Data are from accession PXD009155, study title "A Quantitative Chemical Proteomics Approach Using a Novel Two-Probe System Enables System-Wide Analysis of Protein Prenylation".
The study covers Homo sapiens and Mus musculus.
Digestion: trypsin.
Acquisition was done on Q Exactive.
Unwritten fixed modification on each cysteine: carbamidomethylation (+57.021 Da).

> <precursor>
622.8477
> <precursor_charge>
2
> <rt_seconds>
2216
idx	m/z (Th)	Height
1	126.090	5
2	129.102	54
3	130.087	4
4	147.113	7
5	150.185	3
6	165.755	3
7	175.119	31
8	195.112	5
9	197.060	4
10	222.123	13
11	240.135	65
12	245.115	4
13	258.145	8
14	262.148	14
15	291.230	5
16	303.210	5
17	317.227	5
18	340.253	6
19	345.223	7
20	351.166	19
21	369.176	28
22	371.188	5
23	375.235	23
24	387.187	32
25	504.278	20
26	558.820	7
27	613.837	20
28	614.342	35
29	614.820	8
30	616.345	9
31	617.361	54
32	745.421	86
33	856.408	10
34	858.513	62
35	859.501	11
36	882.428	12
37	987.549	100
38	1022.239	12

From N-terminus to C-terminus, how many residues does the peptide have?
Number of residues: 10.

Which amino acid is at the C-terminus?
R, that is, arginine.

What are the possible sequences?
EKEIQLESLR
Probability: 99%

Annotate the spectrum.
| m/z | ion |
|---|---|
| 175.119 | y1 |
| 240.135 | b2-H2O |
| 258.145 | b2 |
| 369.176 | b3-H2O |
| 375.235 | y3 |
| 387.187 | b3 |
| 504.278 | y4 |
| 613.837 | parent-H2O^2 |
| 617.361 | y5 |
| 745.421 | y6 |
| 858.513 | y7 |
| 987.549 | y8 |

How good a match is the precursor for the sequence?
The m/z should be 622.8459 in theory, so the error is +2.9 ppm.